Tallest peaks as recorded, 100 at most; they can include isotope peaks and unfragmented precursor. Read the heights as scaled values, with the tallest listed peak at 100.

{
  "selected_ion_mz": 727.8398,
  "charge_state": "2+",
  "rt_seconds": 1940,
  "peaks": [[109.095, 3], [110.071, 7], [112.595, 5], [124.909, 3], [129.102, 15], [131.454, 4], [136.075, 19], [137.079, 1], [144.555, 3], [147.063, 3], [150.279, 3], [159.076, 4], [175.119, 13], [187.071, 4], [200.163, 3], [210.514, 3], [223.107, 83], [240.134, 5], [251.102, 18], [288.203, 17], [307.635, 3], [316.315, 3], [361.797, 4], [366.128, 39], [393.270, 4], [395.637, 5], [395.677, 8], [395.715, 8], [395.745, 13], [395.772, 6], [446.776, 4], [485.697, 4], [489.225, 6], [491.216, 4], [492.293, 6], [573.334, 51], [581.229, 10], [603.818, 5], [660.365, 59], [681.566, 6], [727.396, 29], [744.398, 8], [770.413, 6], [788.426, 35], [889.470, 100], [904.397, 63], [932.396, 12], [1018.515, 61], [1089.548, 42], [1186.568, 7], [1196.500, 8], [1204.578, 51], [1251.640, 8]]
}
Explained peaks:
175.119 y1
288.203 y2
573.334 y5
660.365 y6
788.426 y7
889.470 y8
1018.515 y9
1089.548 y10
1204.578 y11
251.102 b2
366.128 b3
770.413 y7-H2O
1186.568 y11-H2O
223.107 a2
159.076 internal-DA-CO
187.071 internal-DA
136.075 imm. Y
137.079 imm. Y 13C
Candidate: SYDAETQSPSTLR [very high, 99%]
Monoisotopic mass: 1453.6685 Da
Precursor mass error: -2.4 ppm
Explained intensity: 68%
Backbone bonds with an ion: 9 of 12
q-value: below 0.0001
Residues whose order the peaks leave open: S1-Y2, P9-T11

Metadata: The sample material stems from Schistosoma mansoni. Conditions of this sample: material: esophageal fragment of adult worm; time: adult, 45 days after mouse infection. Digested with trypsin. Acquisition instrument: Q Exactive HF.